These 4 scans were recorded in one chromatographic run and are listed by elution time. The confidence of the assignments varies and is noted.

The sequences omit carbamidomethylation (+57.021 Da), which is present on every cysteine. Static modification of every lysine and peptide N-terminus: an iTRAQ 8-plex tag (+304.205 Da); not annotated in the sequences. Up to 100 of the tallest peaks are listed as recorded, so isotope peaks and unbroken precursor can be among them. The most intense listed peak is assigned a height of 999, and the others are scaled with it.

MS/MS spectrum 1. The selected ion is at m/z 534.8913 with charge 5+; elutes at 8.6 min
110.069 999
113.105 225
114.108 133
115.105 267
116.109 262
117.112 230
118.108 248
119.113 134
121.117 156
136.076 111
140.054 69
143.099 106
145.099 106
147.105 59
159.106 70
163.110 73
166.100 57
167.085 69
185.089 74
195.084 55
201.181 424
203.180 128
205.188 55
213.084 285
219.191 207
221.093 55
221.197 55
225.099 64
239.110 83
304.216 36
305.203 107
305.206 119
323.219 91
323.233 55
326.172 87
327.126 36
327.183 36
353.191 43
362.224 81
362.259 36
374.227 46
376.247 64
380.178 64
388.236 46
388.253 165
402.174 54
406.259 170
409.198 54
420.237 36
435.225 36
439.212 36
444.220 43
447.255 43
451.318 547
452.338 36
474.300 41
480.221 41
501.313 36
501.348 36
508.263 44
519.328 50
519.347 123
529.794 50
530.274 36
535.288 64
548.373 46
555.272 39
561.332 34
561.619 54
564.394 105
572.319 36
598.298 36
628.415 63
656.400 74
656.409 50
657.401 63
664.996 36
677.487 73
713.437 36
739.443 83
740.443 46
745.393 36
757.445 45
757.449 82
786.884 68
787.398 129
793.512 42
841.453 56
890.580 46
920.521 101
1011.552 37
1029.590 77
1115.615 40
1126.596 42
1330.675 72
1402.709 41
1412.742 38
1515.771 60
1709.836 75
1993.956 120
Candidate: TIHTYHSEGAGGGHAPDIIK as its M+1 isotope
Confidence: 99%
Observed mass: 2669.420 Da (M+1 peak); Order not fixed by the main ion series: S7-G9, A10-G12, A15-D17
Assignments:
- 110.07: imm(H)
- 113.11: reporter ion
- 114.11: reporter ion
- 115.11: reporter ion
- 116.11: reporter ion
- 117.11: reporter ion
- 118.11: reporter ion
- 119.11: reporter ion
- 121.12: reporter ion
- 136.08: imm(Y)
- 225.10: int(HS)
- 326.17: int(PDI)
- 353.19: b(6)+++
- 388.25: y(4)-NH3++
- 402.17: int(HTY)
- 406.26: b(1)
- 444.22: b(9)+++
- 447.26: y(11)+++
- 451.32: y(1)
- 519.35: b(2)
- 564.39: y(2)
- 628.42: a(3)
- 656.40: b(3)
- 657.40: b(3) iso1
- 665.00: b(17)+++
- 677.49: y(3)
- 739.44: b(4)-H2O
- 740.44: b(4)-H2O iso1
- 757.45: b(4)
- 786.88: b(13)++
- 920.52: b(5)
- 1126.60: b(7)-H2O
- 1330.68: b(9)
- 1515.77: b(12)
- 1709.84: b(14)

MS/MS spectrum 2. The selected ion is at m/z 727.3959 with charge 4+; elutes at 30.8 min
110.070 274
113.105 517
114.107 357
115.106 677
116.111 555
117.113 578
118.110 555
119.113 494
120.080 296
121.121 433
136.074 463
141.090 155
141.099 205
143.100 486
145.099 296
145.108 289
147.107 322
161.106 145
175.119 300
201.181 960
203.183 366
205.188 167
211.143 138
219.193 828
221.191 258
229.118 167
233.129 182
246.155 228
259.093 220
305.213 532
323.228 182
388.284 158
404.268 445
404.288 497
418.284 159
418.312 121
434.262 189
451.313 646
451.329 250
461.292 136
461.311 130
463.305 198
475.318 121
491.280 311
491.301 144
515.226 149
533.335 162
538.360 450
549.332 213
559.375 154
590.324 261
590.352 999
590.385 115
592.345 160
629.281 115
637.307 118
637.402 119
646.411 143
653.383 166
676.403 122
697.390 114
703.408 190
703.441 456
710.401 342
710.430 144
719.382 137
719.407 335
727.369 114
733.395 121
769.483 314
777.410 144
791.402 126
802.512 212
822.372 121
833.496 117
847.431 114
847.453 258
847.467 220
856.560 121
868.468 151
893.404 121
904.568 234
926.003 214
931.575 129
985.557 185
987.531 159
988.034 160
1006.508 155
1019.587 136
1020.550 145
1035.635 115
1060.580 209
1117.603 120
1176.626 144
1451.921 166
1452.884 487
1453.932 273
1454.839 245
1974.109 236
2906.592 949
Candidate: VADIVEPDTKNEESPLLATVR as its M+2 isotope
Confidence: 30%
Other contenders: VADIVEPDTKN[+0.9840]EESPLLATVR as its M+1 isotope 15%
Observed mass: 2905.554 Da (M+2 peak)
Assignments under the best match:
- 113.11: reporter ion
- 114.11: reporter ion
- 115.11: reporter ion
- 116.11: reporter ion
- 117.11: reporter ion
- 118.11: reporter ion
- 119.11: reporter ion
- 121.12: reporter ion
- 175.12: y(1)
- 305.21: cleaved tag
- 404.29: b(1)
- 475.32: b(2)
- 590.35: b(3)
- 703.44: b(4)
- 769.48: y(7)
- 802.51: b(5)
- 985.56: y(9)
- 987.53: y(15)++
- 988.03: y(15)++ iso1
- 1974.11: y(15)

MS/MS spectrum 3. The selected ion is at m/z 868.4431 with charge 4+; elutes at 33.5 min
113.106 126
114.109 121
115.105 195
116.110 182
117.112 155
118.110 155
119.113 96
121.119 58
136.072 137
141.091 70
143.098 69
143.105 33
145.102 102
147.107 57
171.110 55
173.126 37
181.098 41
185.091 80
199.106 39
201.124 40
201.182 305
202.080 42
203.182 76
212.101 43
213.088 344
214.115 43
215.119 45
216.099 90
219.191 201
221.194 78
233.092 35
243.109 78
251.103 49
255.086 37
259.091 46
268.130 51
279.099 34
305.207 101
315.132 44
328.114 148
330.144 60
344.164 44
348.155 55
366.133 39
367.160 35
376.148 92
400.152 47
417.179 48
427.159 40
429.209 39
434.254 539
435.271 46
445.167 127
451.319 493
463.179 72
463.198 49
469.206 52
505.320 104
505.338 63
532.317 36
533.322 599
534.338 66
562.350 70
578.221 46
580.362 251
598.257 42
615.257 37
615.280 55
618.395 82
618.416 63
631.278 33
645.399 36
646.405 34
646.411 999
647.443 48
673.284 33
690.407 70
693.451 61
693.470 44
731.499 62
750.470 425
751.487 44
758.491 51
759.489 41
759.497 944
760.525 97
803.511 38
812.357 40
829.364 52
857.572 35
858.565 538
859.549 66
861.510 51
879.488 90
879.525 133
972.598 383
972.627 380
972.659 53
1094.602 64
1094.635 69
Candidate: EVLIVNPTSSN[+0.9840]QVDPDYSLSQEGLEK
Confidence: 40%
Other contenders: EVLIVNPTSSNQVDPDYSLSQEGLEK as its M+1 isotope 40%; EVLIVNPTSSNQ[+0.9840]VDPDYSLSQEGLEK 10%
Observed mass: 3469.743 Da
Assignments under the best match:
- 113.11: reporter ion
- 114.11: reporter ion
- 115.11: reporter ion
- 116.11: reporter ion
- 117.11: reporter ion
- 118.11: reporter ion
- 119.11: reporter ion
- 121.12: reporter ion
- 185.09: int(DP-CO)
- 201.12: int(SL)
- 213.09: int(DP)
- 216.10: int(SQ)
- 233.09: int(YS-H2O)
- 251.10: int(YS)
- 279.10: int(DY)
- 315.13: int(QEG)
- 328.11: int(DPD)
- 366.13: int(DYS)
- 434.25: b(1)
- 451.32: y(1)
- 505.32: a(2)
- 533.32: b(2)
- 562.35: y(2)-H2O
- 580.36: y(2)
- 618.42: a(3)
- 646.41: b(3)
- 693.45: y(3)
- 731.50: a(4)
- 750.47: y(4)
- 759.50: b(4)
- 858.57: b(5)
- 861.51: y(5)-H2O
- 879.53: y(5)
- 972.60: b(6)
- 1094.60: y(7)

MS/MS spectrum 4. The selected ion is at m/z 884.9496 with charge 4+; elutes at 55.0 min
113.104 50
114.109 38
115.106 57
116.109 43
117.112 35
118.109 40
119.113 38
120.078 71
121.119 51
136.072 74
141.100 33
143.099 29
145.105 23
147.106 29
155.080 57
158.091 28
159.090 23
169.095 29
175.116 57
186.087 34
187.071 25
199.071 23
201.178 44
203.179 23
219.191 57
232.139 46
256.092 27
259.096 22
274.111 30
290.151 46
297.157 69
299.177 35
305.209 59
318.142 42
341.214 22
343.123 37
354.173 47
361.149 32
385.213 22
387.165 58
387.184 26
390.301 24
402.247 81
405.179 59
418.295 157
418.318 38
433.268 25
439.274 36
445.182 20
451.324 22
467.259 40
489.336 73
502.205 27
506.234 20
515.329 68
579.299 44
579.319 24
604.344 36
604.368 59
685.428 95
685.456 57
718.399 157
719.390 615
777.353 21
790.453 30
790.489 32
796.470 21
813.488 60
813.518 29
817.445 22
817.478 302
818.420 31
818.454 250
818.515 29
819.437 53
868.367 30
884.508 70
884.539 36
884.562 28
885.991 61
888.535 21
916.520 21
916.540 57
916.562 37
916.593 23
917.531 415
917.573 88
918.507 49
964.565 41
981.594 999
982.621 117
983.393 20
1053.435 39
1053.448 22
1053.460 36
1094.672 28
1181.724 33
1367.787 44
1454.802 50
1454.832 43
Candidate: LAN[+0.9840]DVVPGYSFGCVNAISGESIPAQGLLGLGR
Confidence: 98%
Error: -16.8 ppm; Observed mass: 3535.769 Da; Order not fixed by the main ion series: P7-I17, G19-E20, P23-A24, G26-L27, G29-L30
Assignments:
- 113.10: reporter ion
- 114.11: reporter ion
- 115.11: reporter ion
- 116.11: reporter ion
- 117.11: reporter ion
- 118.11: reporter ion
- 119.11: reporter ion
- 121.12: reporter ion
- 158.09: y(1)-NH3
- 175.12: y(1)
- 186.09: int(NA)
- 187.07: int(AN[+0.9840])
- 232.14: y(2)
- 297.16: int(PAQ)
- 385.21: y(4)-NH3
- 390.30: a(1)
- 402.25: y(4)
- 405.18: int(PGYS)
- 418.30: b(1)
- 467.26: int(PAQGL)
- 489.34: b(2)
- 515.33: y(5)
- 604.37: b(3)
- 685.43: y(7)
- 719.39: b(4)
- 796.47: y(8)-NH3
- 813.49: y(8)
- 818.45: b(5)
- 917.53: b(6)
- 964.57: y(10)-NH3
- 981.59: y(10)
- 1094.67: y(11)
- 1181.72: y(12)
- 1367.79: y(14)
- 1454.80: y(15)

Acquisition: The analysed material came from Arachis hypogaea. Conditions of this sample: run type: fraction series; material: shell; extract: high-pH reversed-phase peptide fraction; itraq channels: mixed treatment conditions. enzyme=trypsin. Mass spectrometer used: TripleTOF 5600.